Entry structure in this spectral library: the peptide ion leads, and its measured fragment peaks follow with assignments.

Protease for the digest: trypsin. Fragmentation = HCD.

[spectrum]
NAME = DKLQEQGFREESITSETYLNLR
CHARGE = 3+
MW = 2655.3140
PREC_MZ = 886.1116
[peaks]
• 129.103 / 100
• 1150.570 / 67 (y19++)
• 1207.109 / 64 (y20++)
• 1086.541 / 52 (y18++)
• 226.120 / 46 (b2-H2O+)
• 1096.569 / 45 (y9+)
• 888.447 / 39
• 244.131 / 38 (b2+)
• 175.120 / 37 (y1+)
• 110.072 / 30
• 995.525 / 29 (y8+)
• 1022.021 / 28 (y17++)
• 136.076 / 28 (imm. Y)
• 357.215 / 27 (b3+)
• 884.480 / 25
• 779.445 / 25 (y6+)
• 147.114 / 24
• 1142.057 / 23 (y19-NH3++)
• 339.205 / 22 (b3-H2O+)
• 120.081 / 21 (imm. F)
• 957.981 / 20 (y16++)
• 821.384 / 17
• 908.494 / 16 (y7+)
• 1088.011 / 14
• 209.093 / 14
• 867.449 / 14
• 880.447 / 13 (precursor-NH3+++)
• 868.434 / 13
• 130.087 / 12
• 1296.681 / 10 (y11+)
• 842.389 / 10
• 1078.035 / 10 (y18-NH3++)
• 1141.559 / 10 (y19-H2O++)
• 244.166 / 10
• 678.395 / 10 (y5+)
• 270.183 / 10
• 159.093 / 9
• 772.356 / 9
• 724.352 / 9 (b12++)
• 841.398 / 9
• 1198.608 / 9 (y20-NH3++)
• 856.428 / 9
• 874.466 / 9
• 857.405 / 9
• 879.404 / 8
• 184.110 / 8
• 1099.533 / 8
• 1209.137 / 8
• 1013.513 / 8 (y17-NH3++)
• 1189.590 / 8
• 227.104 / 8 (b2-NH3+)
• 767.396 / 7
• 158.094 / 7 (y1-NH3+)
• 181.098 / 7
• 515.334 / 7 (y4+)
• 725.341 / 7 (b6-NH3+)
• 195.091 / 7
• 215.140 / 6 (internal-IT)
• 242.152 / 6 (internal-LQ)
• 244.097 / 6
• 929.460 / 6 (y15++)
• 786.399 / 6
• 200.140 / 6
• 858.398 / 6
ID confidence: secure

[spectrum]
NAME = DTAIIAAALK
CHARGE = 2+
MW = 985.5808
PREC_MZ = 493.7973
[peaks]
• 120.081 / 100
• 199.071 / 34 (b2-H2O+)
• 136.076 / 29
• 586.395 / 29 (y6+)
• 270.110 / 27 (b3-H2O+)
• 129.103 / 25 (y1-H2O+)
• 189.088 / 23 (a2+)
• 147.113 / 21 (y1+)
• 175.120 / 20
• 144.066 / 20
• 473.311 / 17 (y5+)
• 277.156 / 14
• 699.480 / 14 (y7+)
• 327.204 / 14 (internal-IAAA)
• 249.161 / 13
• 770.518 / 13 (y8+)
• 110.072 / 13
• 130.087 / 12 (y1-NH3+)
• 385.258 / 11
• 217.082 / 11 (b2+)
• 157.134 / 11
• 288.119 / 9 (b3+)
• 440.290 / 8
• 260.198 / 8 (y2+)
• 191.119 / 8
• 402.273 / 7 (y4+)
• 173.129 / 7
• 185.130 / 6
• 331.236 / 6 (y3+)
• 199.181 / 6
• 348.676 / 6
• 292.134 / 6
• 159.093 / 5
• 512.249 / 5
• 294.184 / 5
• 256.167 / 5 (internal-IAA)
• 369.252 / 5 (internal-AIIA)
• 140.144 / 5
• 143.118 / 5
• 214.119 / 5 (internal-AAA)
• 233.166 / 5
• 511.327 / 4
• 299.210 / 4
• 235.109 / 4
• 126.056 / 4
• 462.737 / 4
• 227.177 / 4
• 197.129 / 4
• 219.114 / 4
• 306.127 / 4
• 434.172 / 4
• 115.087 / 4
• 187.108 / 4
• 244.166 / 4
• 201.124 / 4
• 169.134 / 4
• 183.114 / 3
• 183.149 / 3
• 158.093 / 3
• 298.215 / 3 (internal-AII)
• 211.144 / 3
• 129.067 / 3
• 645.336 / 3
• 112.088 / 3
ID confidence: secure